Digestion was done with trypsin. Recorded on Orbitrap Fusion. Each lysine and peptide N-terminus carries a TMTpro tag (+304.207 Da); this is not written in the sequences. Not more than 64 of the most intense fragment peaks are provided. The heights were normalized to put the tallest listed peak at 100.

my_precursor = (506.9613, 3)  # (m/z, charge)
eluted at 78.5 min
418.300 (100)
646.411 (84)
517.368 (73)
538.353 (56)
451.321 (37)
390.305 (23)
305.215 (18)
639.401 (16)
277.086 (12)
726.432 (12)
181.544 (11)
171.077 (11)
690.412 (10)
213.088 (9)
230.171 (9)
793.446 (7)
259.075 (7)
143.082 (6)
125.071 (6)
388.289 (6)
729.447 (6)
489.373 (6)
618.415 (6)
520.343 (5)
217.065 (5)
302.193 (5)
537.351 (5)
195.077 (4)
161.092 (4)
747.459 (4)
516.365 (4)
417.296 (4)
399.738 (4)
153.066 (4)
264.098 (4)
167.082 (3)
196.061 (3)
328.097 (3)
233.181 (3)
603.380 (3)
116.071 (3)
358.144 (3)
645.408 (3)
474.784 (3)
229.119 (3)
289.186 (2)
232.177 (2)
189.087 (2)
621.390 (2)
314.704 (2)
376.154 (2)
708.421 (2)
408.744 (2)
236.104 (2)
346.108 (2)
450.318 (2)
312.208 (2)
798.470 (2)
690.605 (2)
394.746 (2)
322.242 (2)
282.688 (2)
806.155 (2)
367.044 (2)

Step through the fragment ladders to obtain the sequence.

The precursor m/z of 506.9613 at charge 3+ translates to a neutral mass of 1517.862 Da.

Beginning at water plus a proton (19.018), read the y ions from the C-terminus:
y1 451.321: +432.303 = K(+304.21)
y2 538.353: +87.032 = S
y3 639.401: +101.048 = T
y4 726.432: +87.031 = S
Difference between MH+ and the last y ion: 792.44 = an unread stretch

Starting from a proton (1.007), the b series reads from the N-terminus:
b1 418.300: +417.293 = L/I with the terminal +304.21
b2 517.368: +99.068 = V
b3 646.411: +129.043 = E
b4 793.446: +147.035 = M(+15.99)

matched_peptide = IVEM[Oxidation]STSK; calculated_mass = 1517.862 Da. Note that the steps do not separate L from I.

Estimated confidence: 99%
Peak identities:
* 161.092 = ST-CO internal
* 171.077 = ST-H2O internal
* 189.087 = ST internal
* 229.119 = VE internal
* 259.075 = EM[Oxidation]-H2O internal
* 277.086 = EM[Oxidation] internal
* 305.215 = intact tag
* 358.144 = VEM[Oxidation]-H2O internal
* 376.154 = VEM[Oxidation] internal
* 390.305 = a1
* 418.300 = b1
* 451.321 = y1
* 489.373 = a2
* 517.368 = b2
* 520.343 = y2-H2O
* 538.353 = y2
* 618.415 = a3
* 621.390 = y3-H2O
* 639.401 = y3
* 646.411 = b3
* 708.421 = y4-H2O
* 726.432 = y4
* 729.447 = b4-CH4SO
* 793.446 = b4